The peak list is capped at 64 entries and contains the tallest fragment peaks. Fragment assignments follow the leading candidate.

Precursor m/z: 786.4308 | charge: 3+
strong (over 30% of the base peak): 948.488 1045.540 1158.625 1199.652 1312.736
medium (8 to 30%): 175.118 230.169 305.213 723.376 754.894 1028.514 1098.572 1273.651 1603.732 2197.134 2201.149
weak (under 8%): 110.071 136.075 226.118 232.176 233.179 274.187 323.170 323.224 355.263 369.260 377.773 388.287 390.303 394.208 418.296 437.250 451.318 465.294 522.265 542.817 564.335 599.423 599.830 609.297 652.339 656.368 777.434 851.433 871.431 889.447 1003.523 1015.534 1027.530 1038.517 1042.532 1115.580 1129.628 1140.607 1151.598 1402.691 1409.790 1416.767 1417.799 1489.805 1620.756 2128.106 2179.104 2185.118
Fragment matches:
136.08: immonium Y
175.12: y1
226.12: int PQ
274.19: y2
305.21: whole tag
323.17: int PPQ
369.26: b1++
394.21: int PPQA
437.25: y3
522.27: int PPQAQ
542.82: b3++
609.30: int PPQAQS
652.34: y5
723.38: y6
851.43: y7
948.49: y8
1027.53: y9-H2O
1028.51: y9-NH3
1045.54: y9
1140.61: y10-H2O
1158.63: y10
1199.65: b4
1273.65: y11
1312.74: b5
1402.69: y12
1409.79: b6
1489.81: b7-NH3
1603.73: y13-NH3
1620.76: y13
Matches:
1. [+304.2071]-K[+304.2071]W[+31.9898]EDLPPQAQSYVR, probability 90%
Chemical formula: C94[13C]14H167N23[15N]4O31
Calculated monoisotopic mass: 2356.2672 Da
Precursor error: +1.4 ppm
Intensity explained: 69%
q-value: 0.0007

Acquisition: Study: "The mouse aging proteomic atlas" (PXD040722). The sample was obtained from Mus musculus. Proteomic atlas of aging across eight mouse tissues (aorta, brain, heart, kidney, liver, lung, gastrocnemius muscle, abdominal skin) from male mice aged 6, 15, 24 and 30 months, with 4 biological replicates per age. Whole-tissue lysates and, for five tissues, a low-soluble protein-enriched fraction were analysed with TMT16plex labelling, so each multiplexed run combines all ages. Experimental condition: strain: C57BL/6J; genotype: wild type; mixed in run: ages 6, 15, 24 and 30 months. The protease used was trypsin. Instrument = Orbitrap Fusion Lumos.